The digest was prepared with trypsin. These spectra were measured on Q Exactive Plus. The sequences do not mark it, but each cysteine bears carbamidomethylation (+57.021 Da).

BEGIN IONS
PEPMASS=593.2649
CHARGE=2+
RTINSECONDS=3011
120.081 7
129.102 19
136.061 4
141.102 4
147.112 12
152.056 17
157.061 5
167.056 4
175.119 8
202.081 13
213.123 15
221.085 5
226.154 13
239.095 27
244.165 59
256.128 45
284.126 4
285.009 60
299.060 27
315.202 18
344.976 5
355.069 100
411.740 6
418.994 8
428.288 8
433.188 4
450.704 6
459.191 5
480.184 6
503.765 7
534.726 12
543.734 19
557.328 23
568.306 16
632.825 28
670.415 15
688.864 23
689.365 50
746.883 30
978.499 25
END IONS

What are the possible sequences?
SNS(ph)M(ox)LELAPK
Confidence in the match: 0.95

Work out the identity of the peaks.
129.102 = y1-H2O | 147.112 = y1 | 202.081 = b2 | 226.154 = y2-H2O | 244.165 = y2 | 315.202 = y3 | 428.288 = y4 | 557.328 = y5 | 670.415 = y6

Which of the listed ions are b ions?
b2.

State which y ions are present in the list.
y1, y2, y3, y4, y5 and y6.